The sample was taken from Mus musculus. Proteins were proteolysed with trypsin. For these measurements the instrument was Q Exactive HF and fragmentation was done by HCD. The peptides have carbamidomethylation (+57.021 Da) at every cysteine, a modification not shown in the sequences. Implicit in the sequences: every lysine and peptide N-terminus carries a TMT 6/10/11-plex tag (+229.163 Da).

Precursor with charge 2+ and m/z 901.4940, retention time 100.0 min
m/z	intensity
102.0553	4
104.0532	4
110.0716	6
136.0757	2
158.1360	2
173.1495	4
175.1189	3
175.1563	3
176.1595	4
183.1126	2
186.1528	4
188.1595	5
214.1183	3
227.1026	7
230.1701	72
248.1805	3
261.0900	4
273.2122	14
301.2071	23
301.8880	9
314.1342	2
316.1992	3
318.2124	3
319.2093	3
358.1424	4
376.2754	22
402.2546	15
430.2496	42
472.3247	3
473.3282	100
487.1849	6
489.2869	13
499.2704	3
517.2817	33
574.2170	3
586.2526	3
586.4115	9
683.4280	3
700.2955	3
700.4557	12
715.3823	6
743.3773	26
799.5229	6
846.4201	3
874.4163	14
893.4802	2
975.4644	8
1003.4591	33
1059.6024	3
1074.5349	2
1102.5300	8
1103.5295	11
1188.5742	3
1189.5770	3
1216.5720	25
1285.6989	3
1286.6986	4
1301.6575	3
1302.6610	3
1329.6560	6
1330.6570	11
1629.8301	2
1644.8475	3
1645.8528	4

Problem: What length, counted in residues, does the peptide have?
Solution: A total of 12 residues.

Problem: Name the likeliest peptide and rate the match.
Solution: AESPEMEVNLPK
How sure: confident
Alternative assignments: none in contention

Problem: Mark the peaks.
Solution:
y1: 376.28
y2: 473.33
y3: 586.41
y4: 700.46
y5: 799.52
y7: 1059.60
y9: 1285.70
b1: 301.21
b2: 430.25
b3: 517.28
b5: 743.38
b6: 874.42
b7: 1003.46
b8: 1102.53
b9: 1216.57
b10: 1329.66
y4-NH3: 683.43
b3-H2O: 499.27
a1: 273.21
a2: 402.25
a3: 489.29
a5: 715.38
a6: 846.42
a7: 975.46
a8: 1074.53
a9: 1188.57
a10: 1301.66
int. VN: 214.12
int. PE: 227.10
int. EM: 261.09
int. ESP: 314.13
int. PEM: 358.14
int. PEME: 487.18
int. PEMEV: 586.25
int. PEMEVN: 700.30
imm. E: 102.06
imm. M: 104.05
whole tag: 230.17
b8 isotope: 1103.53
a9 isotope: 1189.58
y9 isotope: 1286.70
a10 isotope: 1302.66

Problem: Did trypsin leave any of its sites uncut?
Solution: Zero.

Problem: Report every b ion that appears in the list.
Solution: b1, b2, b3, b5, b6, b7, b8, b9 and b10.

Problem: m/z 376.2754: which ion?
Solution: The peak at m/z 376.2754 belongs to y1, i.e. the last residue (K), charge 1+.